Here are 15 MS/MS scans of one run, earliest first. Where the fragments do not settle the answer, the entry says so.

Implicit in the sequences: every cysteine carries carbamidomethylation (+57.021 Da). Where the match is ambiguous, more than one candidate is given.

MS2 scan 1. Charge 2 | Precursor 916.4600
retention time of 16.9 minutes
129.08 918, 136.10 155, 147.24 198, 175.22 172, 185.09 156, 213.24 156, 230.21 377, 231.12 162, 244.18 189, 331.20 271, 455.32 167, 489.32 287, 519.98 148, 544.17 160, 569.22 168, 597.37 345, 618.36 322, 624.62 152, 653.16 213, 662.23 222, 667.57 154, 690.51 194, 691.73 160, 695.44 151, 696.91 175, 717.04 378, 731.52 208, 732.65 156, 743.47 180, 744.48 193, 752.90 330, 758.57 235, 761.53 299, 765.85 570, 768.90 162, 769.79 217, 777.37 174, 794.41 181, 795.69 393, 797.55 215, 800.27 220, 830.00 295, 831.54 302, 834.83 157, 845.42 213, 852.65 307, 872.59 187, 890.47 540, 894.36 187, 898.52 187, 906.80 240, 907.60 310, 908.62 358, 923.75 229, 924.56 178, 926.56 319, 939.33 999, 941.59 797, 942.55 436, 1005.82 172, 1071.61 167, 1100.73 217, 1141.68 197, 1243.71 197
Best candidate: no confident match

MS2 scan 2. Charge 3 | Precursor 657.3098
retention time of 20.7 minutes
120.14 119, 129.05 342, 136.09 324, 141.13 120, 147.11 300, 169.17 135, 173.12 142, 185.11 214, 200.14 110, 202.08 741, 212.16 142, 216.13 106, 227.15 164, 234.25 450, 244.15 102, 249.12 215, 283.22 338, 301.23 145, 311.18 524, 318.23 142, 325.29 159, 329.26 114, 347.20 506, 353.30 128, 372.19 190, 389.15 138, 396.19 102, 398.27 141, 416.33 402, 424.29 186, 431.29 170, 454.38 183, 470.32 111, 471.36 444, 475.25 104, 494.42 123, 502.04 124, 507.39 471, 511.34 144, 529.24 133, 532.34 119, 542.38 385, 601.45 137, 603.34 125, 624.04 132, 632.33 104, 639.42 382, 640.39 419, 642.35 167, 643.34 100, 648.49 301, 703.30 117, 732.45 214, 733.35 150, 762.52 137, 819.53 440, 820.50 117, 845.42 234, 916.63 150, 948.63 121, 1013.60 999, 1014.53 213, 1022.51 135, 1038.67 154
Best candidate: EKGM(ox)STTVGDEGGYAPNLK (98%)
Elemental formula: C82H132N22O32S
Monoisotopic mass: 1968.9099 Da
Backbone bonds with an ion: 7 of 18
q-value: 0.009
Source protein: Enolase (eno, P57492)
Residues whose order the peaks leave open: E1-D10, P16-L18
Matched peaks:
m/z 147.11: y1 +K
m/z 471.36: y4 +PNL
m/z 542.38: y5 +A
m/z 353.30: y6^2 +Y
m/z 762.52: y7 +G
m/z 819.53: y8 +G
m/z 948.63: y9 +E
m/z 1022.51: b10
m/z 632.33: b6-H2O
m/z 454.38: b9^2 or y4-NH3
m/z 532.34: y10^2 or b5-NH3
m/z 136.09: imm Y
m/z 820.50: y8+i

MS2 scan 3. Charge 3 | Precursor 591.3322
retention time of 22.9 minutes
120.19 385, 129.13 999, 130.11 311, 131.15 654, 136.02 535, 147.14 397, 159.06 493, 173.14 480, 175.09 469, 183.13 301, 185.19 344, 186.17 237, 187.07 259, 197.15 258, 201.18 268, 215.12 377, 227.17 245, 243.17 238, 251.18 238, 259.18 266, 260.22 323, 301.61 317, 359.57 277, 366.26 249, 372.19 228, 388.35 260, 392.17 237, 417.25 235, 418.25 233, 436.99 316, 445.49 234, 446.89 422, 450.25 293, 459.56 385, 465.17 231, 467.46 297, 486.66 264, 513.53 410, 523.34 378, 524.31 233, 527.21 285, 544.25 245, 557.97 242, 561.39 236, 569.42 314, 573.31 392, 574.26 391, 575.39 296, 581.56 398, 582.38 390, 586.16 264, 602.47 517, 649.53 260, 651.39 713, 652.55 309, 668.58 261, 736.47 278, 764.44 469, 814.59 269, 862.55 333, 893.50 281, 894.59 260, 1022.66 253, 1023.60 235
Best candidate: no reliable match

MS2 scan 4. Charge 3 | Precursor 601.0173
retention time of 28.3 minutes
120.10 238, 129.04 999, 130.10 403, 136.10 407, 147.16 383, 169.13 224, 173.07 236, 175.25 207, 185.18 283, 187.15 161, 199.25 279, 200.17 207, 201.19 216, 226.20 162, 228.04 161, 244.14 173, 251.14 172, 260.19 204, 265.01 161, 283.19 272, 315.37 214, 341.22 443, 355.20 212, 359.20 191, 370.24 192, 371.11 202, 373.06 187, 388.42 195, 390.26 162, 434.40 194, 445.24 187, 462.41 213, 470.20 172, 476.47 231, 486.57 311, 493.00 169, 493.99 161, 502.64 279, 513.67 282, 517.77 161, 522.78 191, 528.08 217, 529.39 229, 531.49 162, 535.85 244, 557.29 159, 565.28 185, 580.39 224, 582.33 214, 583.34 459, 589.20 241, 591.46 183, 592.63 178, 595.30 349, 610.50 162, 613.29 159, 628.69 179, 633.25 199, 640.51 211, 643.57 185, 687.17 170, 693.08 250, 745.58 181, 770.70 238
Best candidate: DTTVKPQFHFIVLKK (55%)
Matched peaks:
m/z 147.16: y1 +K
m/z 388.42: y3 +LK
m/z 580.39: y9^2
m/z 693.08: y11^2 +KP
m/z 129.04: y1-H2O
m/z 595.30: precursor-H2O^3
m/z 120.10: imm F

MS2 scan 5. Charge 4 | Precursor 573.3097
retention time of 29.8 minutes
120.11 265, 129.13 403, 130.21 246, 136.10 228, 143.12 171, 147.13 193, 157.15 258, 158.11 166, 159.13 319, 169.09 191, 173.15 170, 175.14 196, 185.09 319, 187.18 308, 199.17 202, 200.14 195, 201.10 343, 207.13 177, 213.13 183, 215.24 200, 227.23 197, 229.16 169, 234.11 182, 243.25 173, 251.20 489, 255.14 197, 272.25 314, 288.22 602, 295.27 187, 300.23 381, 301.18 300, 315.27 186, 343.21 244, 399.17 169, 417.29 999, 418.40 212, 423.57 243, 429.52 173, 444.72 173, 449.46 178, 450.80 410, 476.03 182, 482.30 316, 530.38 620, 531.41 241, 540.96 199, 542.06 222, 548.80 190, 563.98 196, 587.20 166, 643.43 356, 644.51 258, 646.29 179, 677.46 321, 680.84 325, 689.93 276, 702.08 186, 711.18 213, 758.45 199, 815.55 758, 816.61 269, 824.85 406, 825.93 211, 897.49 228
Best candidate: no reliable match

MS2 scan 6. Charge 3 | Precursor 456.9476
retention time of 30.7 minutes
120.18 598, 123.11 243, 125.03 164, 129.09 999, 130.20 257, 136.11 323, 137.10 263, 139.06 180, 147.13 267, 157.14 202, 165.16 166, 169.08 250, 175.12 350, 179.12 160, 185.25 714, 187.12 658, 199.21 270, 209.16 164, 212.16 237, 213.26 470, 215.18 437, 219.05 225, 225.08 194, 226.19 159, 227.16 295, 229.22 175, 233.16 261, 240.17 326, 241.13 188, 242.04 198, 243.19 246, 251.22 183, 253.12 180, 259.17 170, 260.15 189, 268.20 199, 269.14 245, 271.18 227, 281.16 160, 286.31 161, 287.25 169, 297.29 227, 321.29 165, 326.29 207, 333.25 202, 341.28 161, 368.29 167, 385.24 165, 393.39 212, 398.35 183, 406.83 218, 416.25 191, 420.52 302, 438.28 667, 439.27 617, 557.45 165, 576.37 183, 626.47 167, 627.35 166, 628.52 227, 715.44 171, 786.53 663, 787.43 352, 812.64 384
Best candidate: IVLEKPLGVCLK (95%)
Elemental formula: C63H113N15O16S
Monoisotopic mass: 1367.8210 Da
Backbone bonds with an ion: 8 of 11
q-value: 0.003
Source protein: Glucose-6-phosphate 1-dehydrogenase (zwf, P57405)
Residues whose order the peaks leave open: E4-K5, P6-L7, G8-V9
Matched peaks:
m/z 147.13: y1 +K
m/z 260.15: y2 +L
m/z 420.52: y3 +C
m/z 576.37: y5 +GV
m/z 786.53: y7 +PL
m/z 628.52: y11^2
m/z 213.26: b2 +IV
m/z 326.29: b3 +L
m/z 129.09: y1-H2O
m/z 185.25: a2
m/z 787.43: y7+i

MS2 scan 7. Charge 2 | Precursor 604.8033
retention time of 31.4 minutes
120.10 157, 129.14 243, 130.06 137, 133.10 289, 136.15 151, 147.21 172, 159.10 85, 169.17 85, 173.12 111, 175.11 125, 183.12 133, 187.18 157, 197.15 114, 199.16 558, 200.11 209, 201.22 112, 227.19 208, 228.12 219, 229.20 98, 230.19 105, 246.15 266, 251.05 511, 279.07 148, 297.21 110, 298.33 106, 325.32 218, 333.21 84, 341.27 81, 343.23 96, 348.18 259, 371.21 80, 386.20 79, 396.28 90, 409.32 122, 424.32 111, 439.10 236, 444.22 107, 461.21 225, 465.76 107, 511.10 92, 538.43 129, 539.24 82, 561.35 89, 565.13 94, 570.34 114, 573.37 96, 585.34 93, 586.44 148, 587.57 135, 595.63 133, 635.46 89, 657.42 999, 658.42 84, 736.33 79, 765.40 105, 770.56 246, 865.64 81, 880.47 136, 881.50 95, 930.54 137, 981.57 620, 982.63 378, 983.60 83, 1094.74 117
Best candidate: DYCLPVQVSK (85%)
Elemental formula: C53H85N13O17S
Monoisotopic mass: 1207.5907 Da
Backbone bonds with an ion: 6 of 9
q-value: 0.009
Source protein: NADH-quinone oxidoreductase subunit G (nuoG, P57257)
Residues whose order the peaks leave open: D1-Y2, P5-V6, V8-S9
Matched peaks:
m/z 147.21: y1 +K
m/z 333.21: y3 +VS
m/z 461.21: y4 +Q
m/z 657.42: y6 +PV
m/z 770.56: y7 +L
m/z 386.20: y7^2
m/z 930.54: y8 +C
m/z 465.76: y8^2
m/z 279.07: b2 +DY
m/z 439.10: b3 +C
m/z 129.14: y1-H2O
m/z 444.22: y4-NH3
m/z 251.05: a2
m/z 136.15: imm Y
m/z 658.42: y6+i

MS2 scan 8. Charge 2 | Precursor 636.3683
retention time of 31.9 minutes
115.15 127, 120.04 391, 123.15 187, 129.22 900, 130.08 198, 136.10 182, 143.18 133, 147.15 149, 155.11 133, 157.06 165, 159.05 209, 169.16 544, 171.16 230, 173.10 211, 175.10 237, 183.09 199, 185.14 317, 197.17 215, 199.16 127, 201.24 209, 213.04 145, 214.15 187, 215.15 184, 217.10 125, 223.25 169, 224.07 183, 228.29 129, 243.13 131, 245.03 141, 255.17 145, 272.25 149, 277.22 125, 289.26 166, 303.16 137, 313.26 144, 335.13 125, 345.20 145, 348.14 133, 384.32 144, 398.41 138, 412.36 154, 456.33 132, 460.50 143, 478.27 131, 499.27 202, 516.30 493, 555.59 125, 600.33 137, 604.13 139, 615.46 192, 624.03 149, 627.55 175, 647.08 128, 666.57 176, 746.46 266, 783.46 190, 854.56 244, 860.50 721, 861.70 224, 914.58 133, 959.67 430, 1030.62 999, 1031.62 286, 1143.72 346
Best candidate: IKAALELTEQR (30%)
Matched peaks:
m/z 175.10: y1 +R
m/z 303.16: y2 +Q
m/z 959.67: y8
m/z 1030.62: y9 +A
m/z 313.26: b3 +IKA
m/z 384.32: b4 +A
m/z 157.06: y1-H2O
m/z 214.15: a2
m/z 627.55: precursor-H2O^2
m/z 1031.62: y9+i

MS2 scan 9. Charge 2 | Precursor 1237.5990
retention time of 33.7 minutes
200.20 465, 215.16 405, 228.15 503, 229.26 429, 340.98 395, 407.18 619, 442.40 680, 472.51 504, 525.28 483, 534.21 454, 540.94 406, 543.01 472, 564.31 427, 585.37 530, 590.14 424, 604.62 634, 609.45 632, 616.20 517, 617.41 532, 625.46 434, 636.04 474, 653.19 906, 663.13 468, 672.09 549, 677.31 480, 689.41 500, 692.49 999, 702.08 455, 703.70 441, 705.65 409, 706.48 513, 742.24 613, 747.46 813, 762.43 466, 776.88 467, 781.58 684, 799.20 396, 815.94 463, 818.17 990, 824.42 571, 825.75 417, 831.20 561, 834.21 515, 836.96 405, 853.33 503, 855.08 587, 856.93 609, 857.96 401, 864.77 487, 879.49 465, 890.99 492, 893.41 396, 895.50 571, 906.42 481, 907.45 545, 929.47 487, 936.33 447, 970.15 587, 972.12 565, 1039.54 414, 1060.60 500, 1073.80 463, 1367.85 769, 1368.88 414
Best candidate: M(ox)SGDLSSNVTVSVTSSTISSNVASK (60%)
Matched peaks:
m/z 692.49: y7
m/z 906.42: y9 +TI
m/z 1367.85: y14
m/z 834.21: y17^2 +VTV
m/z 407.18: b4
m/z 907.45: b9
m/z 1368.88: y14+i

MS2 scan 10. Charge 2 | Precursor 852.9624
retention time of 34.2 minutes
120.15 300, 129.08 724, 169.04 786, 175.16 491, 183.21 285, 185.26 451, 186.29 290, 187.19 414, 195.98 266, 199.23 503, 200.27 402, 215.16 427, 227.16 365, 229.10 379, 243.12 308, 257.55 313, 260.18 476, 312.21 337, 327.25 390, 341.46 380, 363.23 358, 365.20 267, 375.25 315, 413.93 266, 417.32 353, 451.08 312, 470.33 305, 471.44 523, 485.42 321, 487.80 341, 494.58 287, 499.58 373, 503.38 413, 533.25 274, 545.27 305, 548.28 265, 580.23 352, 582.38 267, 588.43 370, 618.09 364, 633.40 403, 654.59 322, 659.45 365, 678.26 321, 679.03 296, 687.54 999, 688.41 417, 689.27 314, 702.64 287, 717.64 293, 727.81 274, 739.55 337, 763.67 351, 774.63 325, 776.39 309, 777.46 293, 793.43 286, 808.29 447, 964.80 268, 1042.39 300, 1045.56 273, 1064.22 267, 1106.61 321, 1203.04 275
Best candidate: unknown

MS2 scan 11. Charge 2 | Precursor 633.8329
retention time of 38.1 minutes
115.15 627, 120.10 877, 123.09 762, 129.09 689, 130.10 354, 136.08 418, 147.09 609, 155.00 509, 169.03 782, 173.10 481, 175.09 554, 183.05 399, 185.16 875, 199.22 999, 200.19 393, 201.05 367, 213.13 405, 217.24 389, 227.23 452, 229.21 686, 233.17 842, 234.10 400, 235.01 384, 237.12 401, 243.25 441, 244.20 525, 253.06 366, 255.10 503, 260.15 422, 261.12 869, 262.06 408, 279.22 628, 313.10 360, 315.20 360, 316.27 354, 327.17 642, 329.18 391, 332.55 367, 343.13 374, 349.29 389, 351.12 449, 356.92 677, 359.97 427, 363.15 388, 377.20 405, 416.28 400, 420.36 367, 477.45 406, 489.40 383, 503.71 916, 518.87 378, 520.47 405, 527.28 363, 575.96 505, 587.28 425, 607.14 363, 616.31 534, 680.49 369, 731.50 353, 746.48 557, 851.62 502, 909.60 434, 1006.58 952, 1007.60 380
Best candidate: unidentified

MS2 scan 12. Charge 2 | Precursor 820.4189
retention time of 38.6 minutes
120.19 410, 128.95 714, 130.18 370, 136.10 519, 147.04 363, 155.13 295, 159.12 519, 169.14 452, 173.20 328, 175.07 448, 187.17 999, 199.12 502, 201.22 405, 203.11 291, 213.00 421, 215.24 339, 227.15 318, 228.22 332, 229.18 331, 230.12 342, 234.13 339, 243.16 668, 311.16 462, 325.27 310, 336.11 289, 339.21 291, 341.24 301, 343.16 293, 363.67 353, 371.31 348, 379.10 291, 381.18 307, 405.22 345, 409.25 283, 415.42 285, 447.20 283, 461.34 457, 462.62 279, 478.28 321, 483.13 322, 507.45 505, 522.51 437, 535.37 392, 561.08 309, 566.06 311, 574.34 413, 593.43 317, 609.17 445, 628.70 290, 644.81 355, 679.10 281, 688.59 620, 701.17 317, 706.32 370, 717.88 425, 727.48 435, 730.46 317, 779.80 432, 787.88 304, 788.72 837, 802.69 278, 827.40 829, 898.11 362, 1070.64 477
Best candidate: none found

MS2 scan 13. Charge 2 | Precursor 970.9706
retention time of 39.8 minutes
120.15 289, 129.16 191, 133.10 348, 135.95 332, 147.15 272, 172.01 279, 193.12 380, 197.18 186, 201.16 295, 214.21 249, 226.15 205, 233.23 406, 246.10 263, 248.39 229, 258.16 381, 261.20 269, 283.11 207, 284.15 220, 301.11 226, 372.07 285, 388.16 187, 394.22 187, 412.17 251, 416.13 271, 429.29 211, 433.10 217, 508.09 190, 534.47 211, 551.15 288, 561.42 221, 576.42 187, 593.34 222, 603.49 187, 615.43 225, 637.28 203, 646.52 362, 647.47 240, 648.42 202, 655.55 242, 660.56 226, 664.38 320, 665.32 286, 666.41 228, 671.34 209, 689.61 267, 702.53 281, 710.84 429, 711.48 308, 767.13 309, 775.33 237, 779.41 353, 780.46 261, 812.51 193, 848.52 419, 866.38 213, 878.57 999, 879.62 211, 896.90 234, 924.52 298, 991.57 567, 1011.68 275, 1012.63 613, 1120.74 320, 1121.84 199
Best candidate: unidentified

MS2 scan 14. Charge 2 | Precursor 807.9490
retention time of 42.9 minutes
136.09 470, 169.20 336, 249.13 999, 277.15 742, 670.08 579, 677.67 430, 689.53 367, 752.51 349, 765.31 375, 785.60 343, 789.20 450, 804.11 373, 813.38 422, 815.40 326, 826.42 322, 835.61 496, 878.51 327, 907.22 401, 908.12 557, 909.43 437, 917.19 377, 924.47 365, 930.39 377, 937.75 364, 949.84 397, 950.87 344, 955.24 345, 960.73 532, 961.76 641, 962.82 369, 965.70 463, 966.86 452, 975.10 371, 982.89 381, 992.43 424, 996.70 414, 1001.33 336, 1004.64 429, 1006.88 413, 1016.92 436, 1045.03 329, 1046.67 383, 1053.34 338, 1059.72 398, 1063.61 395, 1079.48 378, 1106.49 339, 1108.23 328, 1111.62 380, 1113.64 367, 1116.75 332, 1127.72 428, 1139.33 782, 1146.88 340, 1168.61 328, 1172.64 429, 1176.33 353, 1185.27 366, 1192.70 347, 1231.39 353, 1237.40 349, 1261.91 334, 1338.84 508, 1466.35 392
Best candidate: not identified

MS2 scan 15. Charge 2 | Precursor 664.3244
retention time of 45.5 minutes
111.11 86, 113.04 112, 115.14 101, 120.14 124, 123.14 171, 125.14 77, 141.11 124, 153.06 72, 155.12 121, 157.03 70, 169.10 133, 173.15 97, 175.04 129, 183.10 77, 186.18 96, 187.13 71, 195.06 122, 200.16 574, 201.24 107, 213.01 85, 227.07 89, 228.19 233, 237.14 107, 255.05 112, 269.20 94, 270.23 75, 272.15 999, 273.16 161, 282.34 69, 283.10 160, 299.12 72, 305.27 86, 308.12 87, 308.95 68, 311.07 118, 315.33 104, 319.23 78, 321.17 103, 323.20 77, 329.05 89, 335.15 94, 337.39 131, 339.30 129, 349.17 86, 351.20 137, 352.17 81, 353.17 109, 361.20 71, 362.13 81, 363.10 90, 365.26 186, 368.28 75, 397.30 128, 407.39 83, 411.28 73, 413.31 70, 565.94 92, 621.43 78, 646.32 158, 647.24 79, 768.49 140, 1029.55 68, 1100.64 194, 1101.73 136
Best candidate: no confident match

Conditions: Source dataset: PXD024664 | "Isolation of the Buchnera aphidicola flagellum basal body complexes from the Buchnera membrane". The sample analysed here came from Buchnera aphidicola str. APS (Acyrthosiphon pisum). Proteins were digested with trypsin. Run on Orbitrap Fusion. Expect fragment mass errors of up to 0.5 m/z.